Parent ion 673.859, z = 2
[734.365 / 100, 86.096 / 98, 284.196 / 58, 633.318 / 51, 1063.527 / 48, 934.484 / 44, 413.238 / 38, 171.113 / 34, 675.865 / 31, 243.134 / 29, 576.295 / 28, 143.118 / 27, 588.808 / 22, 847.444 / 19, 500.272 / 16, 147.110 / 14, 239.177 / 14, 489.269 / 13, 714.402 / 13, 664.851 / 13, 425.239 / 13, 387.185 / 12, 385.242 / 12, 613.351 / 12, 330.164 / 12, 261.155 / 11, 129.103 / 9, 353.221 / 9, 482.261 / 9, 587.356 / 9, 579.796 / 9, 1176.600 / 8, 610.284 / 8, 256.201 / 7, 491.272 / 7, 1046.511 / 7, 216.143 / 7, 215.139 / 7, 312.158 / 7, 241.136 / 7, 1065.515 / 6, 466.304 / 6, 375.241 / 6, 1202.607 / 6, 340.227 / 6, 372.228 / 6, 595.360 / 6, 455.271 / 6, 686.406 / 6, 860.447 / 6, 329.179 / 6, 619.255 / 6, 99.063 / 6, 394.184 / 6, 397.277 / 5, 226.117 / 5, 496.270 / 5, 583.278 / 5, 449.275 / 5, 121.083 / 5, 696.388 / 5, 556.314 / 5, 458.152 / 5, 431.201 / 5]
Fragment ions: 147.110 y1; 261.155 y2; 489.269 y4; 576.295 y5; 633.318 y6; 734.365 y7; 847.444 y8; 934.484 y9; 1063.527 y10; 1176.600 y11; 588.808 y11++; 171.113 b2; 284.196 b3; 413.238 b4; 500.272 b5; 613.351 b6; 714.402 b7; 129.103 y1-H2O; 1046.511 y10-NH3; 579.796 y11-H2O++; 482.261 b5-H2O; 696.388 b7-H2O; 143.118 a2; 256.201 a3; 385.242 a4; 686.406 a7; 664.851 precursor-H2O++; 215.139 int(LT); 243.134 int(IE); 330.164 int(IES); 86.096 immonium L/I
Possible identities:
1) GLIESLTGSDINK (firm)
Mods: none | Calculated mass: 1345.7089 Da | Bond coverage: 10 of 12 | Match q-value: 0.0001 | Protein's organism: Methylotuvimicrobium alcaliphilum | Measured neutral mass: 1345.703 Da | Order not fixed by the main ion series: G1-L2, D10-I11

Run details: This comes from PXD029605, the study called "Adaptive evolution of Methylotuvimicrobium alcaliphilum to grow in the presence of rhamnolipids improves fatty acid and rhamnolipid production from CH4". The sample originates from Methylotuvimicrobium alcaliphilum 20Z. Sample conditions: material: cells; medium: Pi medium with methane. For digestion, trypsin was used. Tandem mass spectra were obtained on 6550 iFunnel Q-TOF LC/MS.